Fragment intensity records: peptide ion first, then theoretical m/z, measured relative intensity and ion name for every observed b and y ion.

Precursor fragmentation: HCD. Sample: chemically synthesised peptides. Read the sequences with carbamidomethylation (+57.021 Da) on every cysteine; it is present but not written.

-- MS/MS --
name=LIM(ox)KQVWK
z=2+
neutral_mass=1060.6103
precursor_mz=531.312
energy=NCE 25
| mass | I(rel) | annotation |
| ----- | ----- | ----- |
| 835.449 | 100 | y6 |
| 418.228 | 88 | y6^2 |
| 474.770 | 52 | y7^2 |
| 227.175 | 38 | b2 |
| 688.414 | 33 | y5 |
| 729.433 | 31 | b6 |
| 147.113 | 30 | y1 |
| 915.512 | 30 | b7 |
| 333.192 | 29 | y2 |
| 374.211 | 17 | b3 |
| 560.319 | 14 | y4 |
| 630.364 | 9 | b5 |
| 432.261 | 6 | y3 |
| 502.306 | 5 | b4 |
| 948.534 | 5 | y7 |
| 458.260 | 3 | b7^2 |

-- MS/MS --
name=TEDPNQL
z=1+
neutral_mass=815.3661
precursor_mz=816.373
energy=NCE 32
| mass | I(rel) | annotation |
| ----- | ----- | ----- |
| 471.256 | 100 | y4 |
| 346.124 | 41 | b3 |
| 685.279 | 24 | b6 |
| 260.160 | 23 | y2 |
| 557.220 | 21 | b5 |
| 586.283 | 18 | y5 |
| 231.098 | 13 | b2 |
| 374.203 | 12 | y3 |

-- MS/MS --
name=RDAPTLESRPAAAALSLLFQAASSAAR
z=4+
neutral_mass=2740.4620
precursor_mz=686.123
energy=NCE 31
| mass | I(rel) | annotation |
| ----- | ----- | ----- |
| 860.971 | 100 | b17^2 |
| 917.513 | 89 | b18^2 |
| 633.331 | 73 | y7 |
| 761.390 | 69 | y8 |
| 562.294 | 58 | y6 |
| 908.458 | 58 | y9 |
| 804.429 | 54 | b16^2 |
| 704.371 | 51 | b14^2 |
| 491.257 | 31 | y5 |
| 668.852 | 23 | b13^2 |
| 991.047 | 23 | b19^2 |
| 760.913 | 19 | b15^2 |
| 727.399 | 16 | b21^3 |
| 404.225 | 14 | y4 |
| 1021.543 | 12 | y10 |
| 175.119 | 11 | y1 |
| 536.622 | 11 | b16^3 |
| 862.461 | 8 | y26^3 |
| 454.733 | 7 | y9^2 |
| 469.916 | 7 | b14^3 |
| 612.011 | 7 | b18^3 |
| 317.193 | 5 | y3 |
| 246.156 | 4 | y2 |
| 507.611 | 4 | b15^3 |
| 783.400 | 4 | b7 |
| 381.199 | 1 | y8^2 |
| 574.316 | 1 | b17^3 |
| 661.034 | 1 | b19^3 |
| 1055.076 | 1 | b20^2 |

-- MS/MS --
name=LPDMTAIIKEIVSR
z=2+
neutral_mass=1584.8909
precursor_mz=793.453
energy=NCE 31
| mass | I(rel) | annotation |
| ----- | ----- | ----- |
| 736.911 | 100 | y13^2 |
| 844.525 | 46 | y7 |
| 957.609 | 31 | y8 |
| 731.441 | 29 | y6 |
| 1028.646 | 29 | y9 |
| 1129.694 | 27 | y10 |
| 629.296 | 19 | b6 |
| 630.871 | 17 | y11^2 |
| 326.171 | 15 | b3 |
| 603.346 | 15 | y5 |
| 1375.761 | 15 | y12 |
| 688.384 | 12 | y12^2 |
| 742.380 | 12 | b7 |
| 558.259 | 8 | b5 |
| 457.212 | 6 | b4 |
| 474.303 | 6 | y4 |
| 565.351 | 6 | y10^2 |
| 175.119 | 4 | y1 |
| 211.144 | 4 | b2 |
| 262.151 | 4 | y2 |
| 361.219 | 4 | y3 |
| 855.464 | 4 | b8 |
| 1112.602 | 4 | b10 |
| 1260.734 | 4 | y11 |
| 514.827 | 2 | y9^2 |

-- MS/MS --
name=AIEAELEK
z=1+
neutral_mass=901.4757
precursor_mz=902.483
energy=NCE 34
| mass | I(rel) | annotation |
| ----- | ----- | ----- |
| 514.251 | 100 | b5 |
| 314.171 | 97 | b3 |
| 385.208 | 69 | b4 |
| 389.239 | 69 | y3 |
| 185.128 | 51 | b2 |
| 589.319 | 46 | y5 |
| 518.282 | 34 | y4 |
| 718.362 | 29 | y6 |
| 276.155 | 28 | y2 |
| 147.113 | 20 | y1 |
| 627.335 | 20 | b6 |
| 756.377 | 6 | b7 |
| 831.446 | 4 | y7 |

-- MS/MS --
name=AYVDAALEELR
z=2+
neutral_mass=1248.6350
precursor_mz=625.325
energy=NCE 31
| mass | I(rel) | annotation |
| ----- | ----- | ----- |
| 916.473 | 100 | y8 |
| 235.108 | 77 | b2 |
| 1015.542 | 62 | y9 |
| 730.409 | 42 | y6 |
| 801.446 | 41 | y7 |
| 659.372 | 36 | y5 |
| 546.288 | 23 | y4 |
| 288.203 | 10 | y2 |
| 175.119 | 8 | y1 |
| 334.176 | 8 | b3 |
| 417.246 | 8 | y3 |
| 449.203 | 7 | b4 |
| 520.240 | 5 | b5 |
| 591.277 | 3 | b6 |
| 508.275 | 2 | y9^2 |

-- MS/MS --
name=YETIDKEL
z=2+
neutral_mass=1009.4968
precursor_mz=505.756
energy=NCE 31
| mass | I(rel) | annotation |
| ----- | ----- | ----- |
| 718.398 | 100 | y6 |
| 293.113 | 95 | b2 |
| 504.266 | 54 | y4 |
| 389.239 | 24 | y3 |
| 617.350 | 22 | y5 |
| 847.441 | 18 | y7 |
| 394.161 | 15 | b3 |
| 132.102 | 14 | y1 |
| 879.409 | 8 | b7 |

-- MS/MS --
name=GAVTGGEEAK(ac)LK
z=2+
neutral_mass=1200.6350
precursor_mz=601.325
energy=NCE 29
| mass | I(rel) | annotation |
| ----- | ----- | ----- |
| 873.468 | 100 | y8 |
| 974.515 | 99 | y9 |
| 816.446 | 36 | y7 |
| 228.134 | 31 | b3 |
| 487.761 | 28 | y9^2 |
| 329.182 | 25 | b4 |
| 630.382 | 16 | y5 |
| 501.340 | 11 | y4 |
| 430.302 | 9 | y3 |
| 759.425 | 9 | y6 |
| 147.113 | 7 | y1 |
| 260.197 | 7 | y2 |
| 537.295 | 7 | y10^2 |
| 129.066 | 5 | b2 |
| 386.203 | 4 | b5 |
| 1073.584 | 4 | y10 |
| 408.727 | 1 | y7^2 |
| 437.237 | 1 | y8^2 |
| 443.225 | 1 | b6 |
| 942.453 | 1 | b10 |
| 1055.537 | 1 | b11 |

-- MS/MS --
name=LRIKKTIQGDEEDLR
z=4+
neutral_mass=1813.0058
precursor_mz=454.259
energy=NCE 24
| mass | I(rel) | annotation |
| ----- | ----- | ----- |
| 403.230 | 100 | y3 |
| 288.203 | 72 | y2 |
| 641.878 | 67 | b11^2 |
| 577.356 | 61 | b10^2 |
| 385.240 | 59 | b10^3 |
| 532.273 | 40 | y4 |
| 428.254 | 32 | b11^3 |
| 175.119 | 25 | y1 |
| 471.268 | 16 | b12^3 |
| 491.332 | 16 | b8^2 |
| 519.843 | 13 | b9^2 |
| 661.315 | 13 | y5 |
| 509.611 | 9 | b13^3 |
| 706.399 | 9 | b12^2 |
| 427.303 | 7 | b7^2 |
| 202.119 | 4 | y3^2 |
| 266.640 | 3 | y4^2 |
| 331.161 | 3 | y5^2 |
| 270.192 | 2 | b2 |
| 327.890 | 2 | b8^3 |
| 388.675 | 2 | y6^2 |
| 763.912 | 2 | b13^2 |
| 833.364 | 2 | y7 |
| 320.237 | 1 | b5^2 |
| 346.898 | 1 | b9^3 |
| 776.342 | 1 | y6 |

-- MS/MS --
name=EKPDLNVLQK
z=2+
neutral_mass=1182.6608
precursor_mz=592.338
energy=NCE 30
| mass | I(rel) | annotation |
| ----- | ----- | ----- |
| 926.531 | 100 | y8 |
| 463.769 | 28 | y8^2 |
| 147.113 | 14 | y1 |
| 714.451 | 10 | y6 |
| 829.478 | 8 | y7 |
| 258.145 | 7 | b2 |
| 388.255 | 6 | y3 |
| 601.367 | 6 | y5 |
| 527.816 | 5 | y9^2 |
| 909.504 | 5 | b8 |
| 275.171 | 4 | y2 |
| 487.324 | 3 | y4 |
| 796.420 | 3 | b7 |
| 455.256 | 2 | b8^2 |
| 1037.563 | 1 | b9 |